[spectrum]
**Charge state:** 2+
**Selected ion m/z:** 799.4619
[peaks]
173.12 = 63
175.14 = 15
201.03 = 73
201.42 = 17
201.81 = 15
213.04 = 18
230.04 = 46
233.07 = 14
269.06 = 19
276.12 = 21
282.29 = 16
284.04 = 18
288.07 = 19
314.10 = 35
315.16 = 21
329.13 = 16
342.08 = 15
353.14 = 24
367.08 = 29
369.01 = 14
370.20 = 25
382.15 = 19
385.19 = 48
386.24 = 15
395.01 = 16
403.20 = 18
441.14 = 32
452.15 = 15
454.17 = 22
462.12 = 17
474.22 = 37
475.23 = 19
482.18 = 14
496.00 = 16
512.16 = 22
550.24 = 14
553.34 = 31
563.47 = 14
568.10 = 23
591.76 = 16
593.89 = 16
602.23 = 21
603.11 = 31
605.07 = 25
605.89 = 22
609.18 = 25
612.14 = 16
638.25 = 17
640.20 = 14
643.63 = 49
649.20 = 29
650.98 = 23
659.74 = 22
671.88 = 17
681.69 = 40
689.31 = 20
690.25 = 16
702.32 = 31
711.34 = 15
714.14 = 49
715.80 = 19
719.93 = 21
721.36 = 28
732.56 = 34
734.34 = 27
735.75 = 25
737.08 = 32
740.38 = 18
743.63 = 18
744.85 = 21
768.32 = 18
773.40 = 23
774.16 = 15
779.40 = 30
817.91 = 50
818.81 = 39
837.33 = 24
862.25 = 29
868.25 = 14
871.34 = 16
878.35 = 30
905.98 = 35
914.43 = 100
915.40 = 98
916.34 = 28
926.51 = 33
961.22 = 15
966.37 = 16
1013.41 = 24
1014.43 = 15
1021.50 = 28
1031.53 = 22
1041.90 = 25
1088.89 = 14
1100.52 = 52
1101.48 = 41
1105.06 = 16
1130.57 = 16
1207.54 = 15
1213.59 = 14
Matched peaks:
a2	173.12
b2	201.03
b3	314.10
b4-H2O	367.08
b4	385.19
b4 13C	386.24
y3	403.20
y4	474.22
y6	702.32
y8	914.43
y9	1013.41
y9 13C	1014.43
y10	1100.52
y10 13C	1101.48
y11	1213.59
Sequence: TVLALSVPDVEAQKK
Estimated probability: 99%
Alternatives: n/a
Formula: C71H124N18O23
Calculated monoisotopic mass: 1596.9087 Da
Backbone bonds with an ion: 9 of 14
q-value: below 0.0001
Protein: Proline--tRNA ligase (proS, Q116D3)
Location: 327-341
Organism: Trichodesmium erythraeum
Precursor neutral mass: 1596.909 Da
Order taken from the database: T1-V2, P8-D9, V10-E11, Q13-K15

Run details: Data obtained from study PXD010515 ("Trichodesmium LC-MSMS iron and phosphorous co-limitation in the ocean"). Organism: Trichodesmium erythraeum IMS101. Recorded for this sample: strain: IMS101. The digestion used trypsin. Tandem mass spectra were obtained on Orbitrap Fusion. The fragment scans are low resolution (about ±0.5 m/z).